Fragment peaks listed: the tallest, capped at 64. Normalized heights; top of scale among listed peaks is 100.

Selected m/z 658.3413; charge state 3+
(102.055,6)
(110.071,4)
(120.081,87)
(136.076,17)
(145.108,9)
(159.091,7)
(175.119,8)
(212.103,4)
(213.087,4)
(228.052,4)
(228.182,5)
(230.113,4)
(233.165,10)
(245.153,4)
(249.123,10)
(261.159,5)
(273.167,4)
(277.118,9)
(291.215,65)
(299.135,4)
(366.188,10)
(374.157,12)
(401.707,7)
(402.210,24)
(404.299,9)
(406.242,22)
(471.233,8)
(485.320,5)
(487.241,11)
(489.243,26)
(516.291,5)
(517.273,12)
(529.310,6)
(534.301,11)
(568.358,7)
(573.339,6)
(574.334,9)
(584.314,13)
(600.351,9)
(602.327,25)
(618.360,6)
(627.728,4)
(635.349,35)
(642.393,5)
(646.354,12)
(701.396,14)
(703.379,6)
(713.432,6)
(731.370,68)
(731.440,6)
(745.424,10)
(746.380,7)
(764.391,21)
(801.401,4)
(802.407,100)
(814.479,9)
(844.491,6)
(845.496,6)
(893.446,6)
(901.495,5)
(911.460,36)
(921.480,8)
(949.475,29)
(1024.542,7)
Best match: [iTRAQ4plex]-AAN[Deamidated]SLEAFIFETQDK[iTRAQ4plex]
ID confidence: 95%
Modified residues: an iTRAQ 4-plex tag on the N-terminus, deamidation on N3 and an iTRAQ 4-plex tag on K15
Mass error: -0.6 ppm
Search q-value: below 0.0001
From protein: Hypoxia up-regulated protein 1 (Hyou1, Q9JKR6)
Residues: 739-753
Organism: Mus musculus
Precursor neutral mass: 1972.002 Da
Order not fixed by the main ion series: A1-N3
Ions assigned:
  102.055 imm. E
  120.081 imm. F
  145.108 cleaved tag
  212.103 internal TQ-H2O
  230.113 internal TQ
  233.165 internal FI-CO
  249.123 internal FE-CO
  261.159 internal FI
  277.118 internal FE
  291.215 y1+
  402.210 b3+
  406.242 y2+
  471.233 b4-H2O+
  489.243 b4+
  516.291 y3-H2O+
  517.273 y3-NH3+
  534.301 y3+
  574.334 a5+
  584.314 b5-H2O+
  602.327 b5+
  635.349 y4+
  703.379 a6+
  731.370 b6+
  746.380 y5-H2O+
  764.391 y5+
  802.407 b7+
  893.446 y6-H2O+
  911.460 y6+
  921.480 a8+
  949.475 b8+
  1024.542 y7+

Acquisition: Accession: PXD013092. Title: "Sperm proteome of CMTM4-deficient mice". Sample from Mus musculus. Experimental condition: material: sperm; itraq mix: Cmtm4 knockout and wild type. The digest was prepared with trypsin. The instrument was Q Exactive.